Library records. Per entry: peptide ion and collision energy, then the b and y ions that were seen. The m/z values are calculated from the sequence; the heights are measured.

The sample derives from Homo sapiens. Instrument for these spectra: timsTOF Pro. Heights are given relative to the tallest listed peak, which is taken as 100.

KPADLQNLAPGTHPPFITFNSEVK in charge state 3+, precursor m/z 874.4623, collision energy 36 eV
> 525.303 | 54 b5+
> 603.828 | 75 b12++
> 639.840 | 72 y11++
> 672.357 | 66 b13++
> 880.489 | 78 b8+
> 951.526 | 59 b9+
> 1181.620 | 16 y10+
> 1188.603 | 100 b22++
> 1278.673 | 26 y11+
> 1343.707 | 61 b13+

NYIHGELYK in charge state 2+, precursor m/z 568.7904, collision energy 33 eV
> 278.114 | 27 b2+
> 310.176 | 14 y2+
> 391.198 | 14 b3+
> 423.260 | 29 y3+
> 528.257 | 24 b4+
> 552.303 | 26 y4+
> 585.278 | 11 b5+
> 609.324 | 27 y5+
> 714.321 | 22 b6+
> 746.383 | 100 y6+
> 827.405 | 19 b7+
> 859.467 | 29 y7+
> 990.468 | 19 b8+
> 1022.531 | 28 y8+

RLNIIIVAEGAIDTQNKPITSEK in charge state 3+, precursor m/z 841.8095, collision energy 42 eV
> 362.247 | 71 b6++
> 363.187 | 57 y3+
> 411.782 | 75 b7++
> 458.759 | 85 y8++
> 497.319 | 31 b4+
> 540.332 | 65 b10++
> 573.312 | 64 y10++
> 577.319 | 49 y5+
> 610.404 | 72 b5+
> 674.372 | 77 y6+
> 687.367 | 93 y12++
> 723.488 | 100 b6+
> 740.430 | 95 b14++
> 751.396 | 42 y14++
> 802.467 | 49 y7+
> 822.556 | 60 b7+
> 893.593 | 43 b8+
> 916.510 | 36 y8+
> 1022.636 | 51 b9+
> 1030.597 | 52 b19++
> 1044.568 | 34 y9+
> 1079.657 | 57 b10+
> 1145.616 | 63 y10+
> 1150.694 | 21 b11+
> 1260.643 | 15 y11+
> 1373.727 | 28 y12+

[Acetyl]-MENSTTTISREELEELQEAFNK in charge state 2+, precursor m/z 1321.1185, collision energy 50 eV
> 408.224 | 77 y3+
> 504.176 | 36 b4+
> 605.224 | 67 b5+
> 608.304 | 44 y5+
> 920.403 | 100 b8+
> 978.489 | 60 y8+

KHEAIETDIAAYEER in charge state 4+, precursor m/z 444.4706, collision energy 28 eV
> 304.162 | 67 y2+
> 433.204 | 77 y3+
> 462.725 | 56 b8++
> 466.241 | 64 b4+
> 579.325 | 96 b5+
> 596.267 | 76 y4+
> 667.305 | 83 y5+
> 708.367 | 61 b6+
> 738.342 | 20 y6+
> 809.415 | 33 b7+
> 851.426 | 47 y7+
> 924.442 | 100 b8+

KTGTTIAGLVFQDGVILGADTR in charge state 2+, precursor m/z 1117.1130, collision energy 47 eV
> 276.167 | 100 y2+
> 391.194 | 67 y3+
> 462.231 | 69 y4+
> 519.252 | 72 y5+
> 602.351 | 21 b6+
> 632.336 | 43 y6+
> 673.388 | 79 b7+
> 730.409 | 74 b8+
> 745.420 | 78 y7+
> 844.489 | 42 y8+
> 901.510 | 34 y9+
> 942.562 | 26 b10+
> 1144.596 | 47 y11+
> 1217.689 | 9 b12+
> 1291.664 | 56 y12+
> 1488.806 | 23 b15+

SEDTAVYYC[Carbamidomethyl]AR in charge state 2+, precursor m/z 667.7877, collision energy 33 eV
> 217.082 | 12 b2+
> 246.156 | 21 y2+
> 332.109 | 36 b3+
> 406.187 | 36 y3+
> 433.157 | 36 b4+
> 504.194 | 17 b5+
> 569.250 | 64 y4+
> 603.262 | 39 b6+
> 732.313 | 100 y5+
> 766.325 | 18 b7+
> 831.382 | 75 y6+
> 902.419 | 68 y7+
> 929.389 | 14 b8+
> 1003.467 | 24 y8+
> 1118.494 | 28 y9+

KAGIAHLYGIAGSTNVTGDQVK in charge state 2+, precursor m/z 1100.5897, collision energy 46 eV
> 374.240 | 87 y3+
> 489.267 | 55 y4+
> 578.341 | 36 b6+
> 647.336 | 100 y6+
> 691.425 | 74 b7+
> 1024.594 | 52 b10+
> 1095.631 | 56 b11+
> 1176.585 | 39 y12+

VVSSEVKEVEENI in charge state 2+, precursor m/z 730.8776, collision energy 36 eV
> 246.145 | 60 y2+
> 373.208 | 52 b4+
> 502.251 | 81 b5+
> 601.319 | 76 b6+
> 603.298 | 39 y5+
> 729.414 | 40 b7+
> 732.341 | 100 y6+
> 858.457 | 13 b8+
> 860.436 | 45 y7+
> 957.525 | 46 b9+
> 959.504 | 20 y8+
> 1086.568 | 29 b10+
> 1088.547 | 28 y9+
> 1175.579 | 72 y10+
> 1215.610 | 66 b11+
> 1262.611 | 31 y11+
> 1329.653 | 12 b12+

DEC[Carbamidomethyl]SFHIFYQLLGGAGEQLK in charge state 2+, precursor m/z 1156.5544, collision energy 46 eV
> 574.320 | 39 y5+
> 645.357 | 100 y6+
> 702.378 | 55 y7+
> 759.400 | 92 y8+
> 776.267 | 57 b6+
> 889.351 | 43 b7+